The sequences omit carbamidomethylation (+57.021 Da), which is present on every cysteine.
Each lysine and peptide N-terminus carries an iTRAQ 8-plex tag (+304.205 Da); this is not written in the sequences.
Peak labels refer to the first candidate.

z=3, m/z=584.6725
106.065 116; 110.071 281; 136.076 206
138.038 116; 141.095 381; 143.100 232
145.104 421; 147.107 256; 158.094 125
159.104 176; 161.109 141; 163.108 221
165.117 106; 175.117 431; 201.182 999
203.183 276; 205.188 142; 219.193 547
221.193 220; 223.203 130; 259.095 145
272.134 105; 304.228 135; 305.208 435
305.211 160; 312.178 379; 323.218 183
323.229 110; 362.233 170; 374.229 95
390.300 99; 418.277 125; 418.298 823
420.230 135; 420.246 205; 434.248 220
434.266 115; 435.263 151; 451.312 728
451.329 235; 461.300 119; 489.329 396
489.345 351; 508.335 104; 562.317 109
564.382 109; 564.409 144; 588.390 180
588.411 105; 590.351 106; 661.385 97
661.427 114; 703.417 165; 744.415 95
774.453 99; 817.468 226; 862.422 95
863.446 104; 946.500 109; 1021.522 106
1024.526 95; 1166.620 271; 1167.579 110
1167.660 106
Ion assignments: 451.312 -> y1; 564.409 -> y2; 418.298 -> b1; 489.329 -> b2; 588.411 -> b3; 703.417 -> b4; 817.468 -> b6; 946.500 -> b7; 661.427 -> y3-NH3; 390.300 -> a1; 305.211 -> tag ion
Peptide: IAVDGGEQNLK - near certain, 99%
Calculated mass: 1751.0039 Da
Matched intensity: 22%
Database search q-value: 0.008
Observed mass: 1750.996 Da

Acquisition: Sample from Arachis hypogaea. Recorded for this sample: run type: fraction series; material: shell; extract: high-pH reversed-phase peptide fraction; itraq channels: mixed treatment conditions. Proteins were proteolysed with trypsin. Recorded on TripleTOF 5600.